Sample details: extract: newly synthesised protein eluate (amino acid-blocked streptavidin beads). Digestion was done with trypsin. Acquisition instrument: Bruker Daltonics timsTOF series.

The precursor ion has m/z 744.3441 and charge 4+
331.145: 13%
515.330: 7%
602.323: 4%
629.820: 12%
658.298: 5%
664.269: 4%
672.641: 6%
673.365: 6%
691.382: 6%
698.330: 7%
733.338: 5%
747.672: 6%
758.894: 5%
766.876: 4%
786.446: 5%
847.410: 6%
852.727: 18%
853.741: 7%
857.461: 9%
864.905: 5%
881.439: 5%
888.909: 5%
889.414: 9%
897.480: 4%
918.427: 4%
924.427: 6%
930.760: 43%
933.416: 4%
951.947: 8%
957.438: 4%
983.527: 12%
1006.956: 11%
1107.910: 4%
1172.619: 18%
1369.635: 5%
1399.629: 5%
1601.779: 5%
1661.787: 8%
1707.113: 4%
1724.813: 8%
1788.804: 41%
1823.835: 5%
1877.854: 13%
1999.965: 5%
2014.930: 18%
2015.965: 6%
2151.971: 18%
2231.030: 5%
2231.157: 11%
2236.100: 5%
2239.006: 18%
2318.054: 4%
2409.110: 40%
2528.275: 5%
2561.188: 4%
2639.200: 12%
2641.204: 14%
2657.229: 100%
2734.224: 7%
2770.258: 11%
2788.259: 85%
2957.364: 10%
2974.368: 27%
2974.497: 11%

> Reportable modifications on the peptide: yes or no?
None.

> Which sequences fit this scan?
SVMTFGISHHTDETGSDAWREDGLVAR, secure, 99%

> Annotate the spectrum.
515.33 y5; 766.88 y14^2; 852.73 y23^3; 888.91 y16^2; 889.41 y16^2+i; 897.48 y8-H2O; 1172.62 y10; 1661.79 y15; 1877.85 y17; 2014.93 y18; 2151.97 y19; 2239.01 y20; 2409.11 y22; 2639.20 y24-H2O; 2657.23 y24; 2770.26 y25-H2O; 2788.26 y25; 2974.37 parent